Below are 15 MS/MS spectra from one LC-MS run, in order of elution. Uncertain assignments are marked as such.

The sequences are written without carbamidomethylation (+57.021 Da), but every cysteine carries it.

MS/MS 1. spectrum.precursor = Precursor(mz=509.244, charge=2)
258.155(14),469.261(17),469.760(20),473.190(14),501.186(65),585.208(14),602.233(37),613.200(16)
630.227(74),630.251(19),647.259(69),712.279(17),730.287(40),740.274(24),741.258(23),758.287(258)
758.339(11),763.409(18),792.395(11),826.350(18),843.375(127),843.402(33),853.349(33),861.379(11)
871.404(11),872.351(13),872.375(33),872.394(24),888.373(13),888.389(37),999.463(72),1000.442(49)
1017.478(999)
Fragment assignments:
- y6, 861.379
- b2 +RT, 258.155
- b3 +Y[Phospho], 501.186
- b4 +E, 630.227
- b5 +Q, 758.287
- y6-H2O, 843.375
- b4-NH3, 613.200
- b5-H2O, 740.274
- b5-NH3, 741.258
- b6-H2O, 853.349
- a3, 473.190
- a4, 602.233
- parent, 1017.478
Sequence: RTY[Phospho]EQIK
Match probability: 70%

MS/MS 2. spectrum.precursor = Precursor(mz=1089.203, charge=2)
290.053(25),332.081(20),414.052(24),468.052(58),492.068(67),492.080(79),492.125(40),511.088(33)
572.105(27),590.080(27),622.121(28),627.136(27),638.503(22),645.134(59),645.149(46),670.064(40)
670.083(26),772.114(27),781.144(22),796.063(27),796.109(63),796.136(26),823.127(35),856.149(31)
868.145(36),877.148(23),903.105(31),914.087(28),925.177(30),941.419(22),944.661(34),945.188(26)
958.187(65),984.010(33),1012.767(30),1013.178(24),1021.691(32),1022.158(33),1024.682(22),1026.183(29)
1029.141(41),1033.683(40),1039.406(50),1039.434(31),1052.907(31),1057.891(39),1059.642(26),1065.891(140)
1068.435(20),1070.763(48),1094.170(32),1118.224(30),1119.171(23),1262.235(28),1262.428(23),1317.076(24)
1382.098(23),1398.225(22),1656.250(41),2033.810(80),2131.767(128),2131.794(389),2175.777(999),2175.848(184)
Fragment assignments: no assignments
Sequence: no peptide assigned

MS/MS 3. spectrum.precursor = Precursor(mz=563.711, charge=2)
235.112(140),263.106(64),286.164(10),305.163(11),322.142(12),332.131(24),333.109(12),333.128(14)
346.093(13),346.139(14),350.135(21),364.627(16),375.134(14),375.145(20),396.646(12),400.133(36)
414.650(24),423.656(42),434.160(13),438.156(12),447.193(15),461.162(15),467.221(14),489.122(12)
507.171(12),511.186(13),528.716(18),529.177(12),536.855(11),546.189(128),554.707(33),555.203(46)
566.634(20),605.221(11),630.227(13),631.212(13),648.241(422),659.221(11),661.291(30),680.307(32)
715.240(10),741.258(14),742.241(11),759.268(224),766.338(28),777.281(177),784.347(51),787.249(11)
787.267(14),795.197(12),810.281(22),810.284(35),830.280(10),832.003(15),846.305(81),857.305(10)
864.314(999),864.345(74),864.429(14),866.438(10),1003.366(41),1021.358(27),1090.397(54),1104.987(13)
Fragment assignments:
- y4, 648.241
- y5 +E, 777.281
- y6 +S, 864.314
- b2 +DF, 263.106
- b3 +S, 350.135
- y3-H2O, 529.177
- y4-H2O, 630.227
- y4-NH3, 631.212
- y5-H2O, 759.268
- y6-H2O, 846.305
- y6-H2O²⁺, 423.656
- a3, 322.142
- parent-H2O²⁺, 554.707
Sequence: DFSETY[Phospho]ER
Match probability: 90%
Elemental formula: C45H64N11O21P
Theoretical neutral mass: 1125.4016 Da
Matched intensity: 63%

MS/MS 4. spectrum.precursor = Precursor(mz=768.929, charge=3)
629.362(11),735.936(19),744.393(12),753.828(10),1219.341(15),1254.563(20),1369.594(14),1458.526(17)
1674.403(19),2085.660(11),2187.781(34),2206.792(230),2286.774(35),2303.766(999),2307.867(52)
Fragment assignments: no assignments
Sequence: no reliable match

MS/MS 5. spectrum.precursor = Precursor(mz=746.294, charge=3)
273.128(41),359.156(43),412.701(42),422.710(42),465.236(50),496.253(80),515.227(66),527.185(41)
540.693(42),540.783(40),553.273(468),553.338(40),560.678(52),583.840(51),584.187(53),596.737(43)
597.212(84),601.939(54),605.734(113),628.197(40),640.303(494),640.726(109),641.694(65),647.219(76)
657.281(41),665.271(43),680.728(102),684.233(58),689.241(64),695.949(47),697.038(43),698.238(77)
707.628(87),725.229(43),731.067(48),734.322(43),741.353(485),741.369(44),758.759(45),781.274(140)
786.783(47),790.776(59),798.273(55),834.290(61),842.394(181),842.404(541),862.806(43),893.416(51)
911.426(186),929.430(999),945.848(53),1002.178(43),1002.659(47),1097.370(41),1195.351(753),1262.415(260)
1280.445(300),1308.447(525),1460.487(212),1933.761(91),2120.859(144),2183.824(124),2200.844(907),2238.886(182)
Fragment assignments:
- y4, 496.253
- y5 +G, 553.273
- y6 +S, 640.303
- y7 +T, 741.353
- y8 +T, 842.404
- y9 +S, 929.430
- y17, 1933.761
- b10, 1195.351
- b11 +I, 1308.447
- b12²⁺ +S, 698.238
- y8-H2O²⁺, 412.701
- y9-H2O, 911.426
- b10-H3PO4, 1097.370
- b11-H3PO4²⁺, 605.734
- b12-H2O²⁺, 689.241
- b14-NH3²⁺, 790.776
- b15-NH3²⁺, 834.290
- b16-NH3²⁺, 862.806
- a11, 1280.445
Sequence: DSTS[Phospho]QHDDDNISTTSGFSSR
Match probability: 40%
Other contenders: DS[Phospho]TSQHDDDNISTTSGFSSR 30%; DST[Phospho]SQHDDDNISTTSGFSSR 15%
Taxon: Homo sapiens

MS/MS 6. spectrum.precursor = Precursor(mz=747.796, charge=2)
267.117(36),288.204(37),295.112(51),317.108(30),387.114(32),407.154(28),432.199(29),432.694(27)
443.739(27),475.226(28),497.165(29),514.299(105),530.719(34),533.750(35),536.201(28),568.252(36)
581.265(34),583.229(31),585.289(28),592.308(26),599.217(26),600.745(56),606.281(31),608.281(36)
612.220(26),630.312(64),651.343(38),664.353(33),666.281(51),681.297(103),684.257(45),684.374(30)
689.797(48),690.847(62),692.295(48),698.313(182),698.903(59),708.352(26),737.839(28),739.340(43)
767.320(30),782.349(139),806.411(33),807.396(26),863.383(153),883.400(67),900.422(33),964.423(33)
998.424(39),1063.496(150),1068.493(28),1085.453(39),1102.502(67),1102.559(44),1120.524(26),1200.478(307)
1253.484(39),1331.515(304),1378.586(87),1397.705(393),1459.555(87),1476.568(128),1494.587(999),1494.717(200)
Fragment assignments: no assignments
Sequence: no confident match

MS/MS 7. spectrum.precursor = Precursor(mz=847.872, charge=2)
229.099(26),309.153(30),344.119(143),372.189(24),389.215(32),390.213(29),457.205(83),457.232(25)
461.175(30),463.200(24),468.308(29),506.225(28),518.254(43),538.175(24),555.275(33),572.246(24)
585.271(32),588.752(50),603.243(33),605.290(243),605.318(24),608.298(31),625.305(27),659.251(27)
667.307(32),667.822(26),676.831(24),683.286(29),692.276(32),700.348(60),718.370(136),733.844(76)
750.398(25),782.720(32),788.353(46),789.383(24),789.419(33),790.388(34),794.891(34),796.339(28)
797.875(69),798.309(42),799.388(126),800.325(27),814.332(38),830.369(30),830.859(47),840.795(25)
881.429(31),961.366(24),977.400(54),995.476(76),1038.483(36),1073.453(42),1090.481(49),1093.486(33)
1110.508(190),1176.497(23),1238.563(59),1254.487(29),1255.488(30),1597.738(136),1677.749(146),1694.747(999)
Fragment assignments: no assignments
Sequence: no confident match

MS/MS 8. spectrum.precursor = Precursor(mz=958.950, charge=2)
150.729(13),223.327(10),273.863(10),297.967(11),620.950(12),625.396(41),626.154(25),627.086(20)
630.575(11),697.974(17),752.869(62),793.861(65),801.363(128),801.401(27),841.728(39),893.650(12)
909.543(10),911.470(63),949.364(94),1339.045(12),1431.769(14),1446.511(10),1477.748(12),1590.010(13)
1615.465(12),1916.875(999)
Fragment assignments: no assignments
Sequence: none found

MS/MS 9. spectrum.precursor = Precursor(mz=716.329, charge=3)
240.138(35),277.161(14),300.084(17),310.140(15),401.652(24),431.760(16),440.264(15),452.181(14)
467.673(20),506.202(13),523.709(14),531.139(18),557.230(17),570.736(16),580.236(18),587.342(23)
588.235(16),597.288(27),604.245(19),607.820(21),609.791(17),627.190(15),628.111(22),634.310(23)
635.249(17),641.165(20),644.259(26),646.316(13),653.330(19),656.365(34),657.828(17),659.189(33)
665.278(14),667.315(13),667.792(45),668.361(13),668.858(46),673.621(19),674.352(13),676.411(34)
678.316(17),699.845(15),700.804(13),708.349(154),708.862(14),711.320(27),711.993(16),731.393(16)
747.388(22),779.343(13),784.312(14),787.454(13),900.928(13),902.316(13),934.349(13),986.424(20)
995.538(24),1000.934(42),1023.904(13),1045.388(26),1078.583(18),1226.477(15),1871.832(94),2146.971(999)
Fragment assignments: no assignments
Sequence: no reliable match

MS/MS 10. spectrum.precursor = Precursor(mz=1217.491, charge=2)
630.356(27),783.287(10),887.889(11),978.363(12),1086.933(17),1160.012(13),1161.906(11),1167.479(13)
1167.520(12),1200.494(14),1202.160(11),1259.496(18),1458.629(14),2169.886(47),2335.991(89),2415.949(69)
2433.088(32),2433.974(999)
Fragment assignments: no assignments
Sequence: none found

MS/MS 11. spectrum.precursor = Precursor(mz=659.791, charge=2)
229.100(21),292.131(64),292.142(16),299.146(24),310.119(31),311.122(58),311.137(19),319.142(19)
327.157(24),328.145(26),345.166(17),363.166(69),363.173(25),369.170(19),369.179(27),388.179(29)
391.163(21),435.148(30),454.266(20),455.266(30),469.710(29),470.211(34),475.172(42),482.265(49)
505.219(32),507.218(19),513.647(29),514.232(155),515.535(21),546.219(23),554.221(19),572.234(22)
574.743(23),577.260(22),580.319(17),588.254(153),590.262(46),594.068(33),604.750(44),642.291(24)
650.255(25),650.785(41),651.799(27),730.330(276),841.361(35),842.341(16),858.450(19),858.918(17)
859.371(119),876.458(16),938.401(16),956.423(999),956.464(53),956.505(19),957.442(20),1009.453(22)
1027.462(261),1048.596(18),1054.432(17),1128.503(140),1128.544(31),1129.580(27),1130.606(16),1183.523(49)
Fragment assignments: no assignments
Sequence: none found

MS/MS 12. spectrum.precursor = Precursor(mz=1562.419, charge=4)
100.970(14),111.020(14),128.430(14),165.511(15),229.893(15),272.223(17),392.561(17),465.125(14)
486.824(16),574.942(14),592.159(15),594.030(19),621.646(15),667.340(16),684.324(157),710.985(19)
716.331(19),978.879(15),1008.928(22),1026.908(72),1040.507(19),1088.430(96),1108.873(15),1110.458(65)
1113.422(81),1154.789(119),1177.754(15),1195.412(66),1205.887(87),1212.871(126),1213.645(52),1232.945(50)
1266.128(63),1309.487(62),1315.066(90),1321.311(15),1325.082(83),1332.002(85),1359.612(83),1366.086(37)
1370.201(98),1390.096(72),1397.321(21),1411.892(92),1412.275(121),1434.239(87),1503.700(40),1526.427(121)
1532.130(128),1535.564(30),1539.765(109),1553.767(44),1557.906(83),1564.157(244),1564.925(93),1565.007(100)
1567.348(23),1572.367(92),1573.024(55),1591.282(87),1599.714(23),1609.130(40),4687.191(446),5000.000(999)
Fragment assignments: no assignments
Sequence: no reliable match

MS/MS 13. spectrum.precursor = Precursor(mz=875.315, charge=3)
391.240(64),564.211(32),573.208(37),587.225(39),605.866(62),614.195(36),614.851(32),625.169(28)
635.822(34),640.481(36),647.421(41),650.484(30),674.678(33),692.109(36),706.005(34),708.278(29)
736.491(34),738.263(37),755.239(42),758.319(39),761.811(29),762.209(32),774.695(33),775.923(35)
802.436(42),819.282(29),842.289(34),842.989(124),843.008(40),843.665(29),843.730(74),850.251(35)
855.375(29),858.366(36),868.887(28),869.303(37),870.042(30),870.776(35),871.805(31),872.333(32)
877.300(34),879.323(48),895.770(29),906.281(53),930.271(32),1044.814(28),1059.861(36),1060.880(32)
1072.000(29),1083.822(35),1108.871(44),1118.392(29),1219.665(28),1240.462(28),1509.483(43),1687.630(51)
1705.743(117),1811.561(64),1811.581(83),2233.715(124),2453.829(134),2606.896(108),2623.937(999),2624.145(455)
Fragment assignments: no assignments
Sequence: unidentified

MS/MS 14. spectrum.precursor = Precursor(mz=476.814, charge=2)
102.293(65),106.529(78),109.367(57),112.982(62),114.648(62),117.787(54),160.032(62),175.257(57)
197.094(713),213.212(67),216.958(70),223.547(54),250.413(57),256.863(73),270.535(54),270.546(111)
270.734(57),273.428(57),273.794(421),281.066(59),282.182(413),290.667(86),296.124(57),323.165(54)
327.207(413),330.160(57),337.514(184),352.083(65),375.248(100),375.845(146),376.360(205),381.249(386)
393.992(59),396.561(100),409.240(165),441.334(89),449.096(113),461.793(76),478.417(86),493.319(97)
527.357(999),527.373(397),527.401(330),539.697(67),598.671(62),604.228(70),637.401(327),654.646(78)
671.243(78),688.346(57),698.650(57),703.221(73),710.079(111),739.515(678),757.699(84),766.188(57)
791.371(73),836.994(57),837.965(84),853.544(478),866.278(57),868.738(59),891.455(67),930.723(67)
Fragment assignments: no assignments
Sequence: not identified

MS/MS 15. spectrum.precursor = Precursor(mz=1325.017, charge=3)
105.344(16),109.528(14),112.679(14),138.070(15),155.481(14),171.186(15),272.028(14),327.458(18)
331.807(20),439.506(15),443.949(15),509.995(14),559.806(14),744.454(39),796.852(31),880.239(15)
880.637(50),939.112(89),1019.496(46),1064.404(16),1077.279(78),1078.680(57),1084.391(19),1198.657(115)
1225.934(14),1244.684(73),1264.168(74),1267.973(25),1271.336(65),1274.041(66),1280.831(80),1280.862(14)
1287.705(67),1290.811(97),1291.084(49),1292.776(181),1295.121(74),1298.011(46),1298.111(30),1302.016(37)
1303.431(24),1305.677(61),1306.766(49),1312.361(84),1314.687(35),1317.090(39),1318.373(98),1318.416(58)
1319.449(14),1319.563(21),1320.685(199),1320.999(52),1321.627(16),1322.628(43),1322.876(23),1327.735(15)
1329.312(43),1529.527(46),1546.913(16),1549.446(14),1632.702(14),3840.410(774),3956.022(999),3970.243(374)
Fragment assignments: no assignments
Sequence: none found

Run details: The specimen is from Homo sapiens. Recorded for this sample: strain: HEK293T; material: cell lysate; extract: TiO2 phosphopeptide enrichment. Proteolysis: trypsin.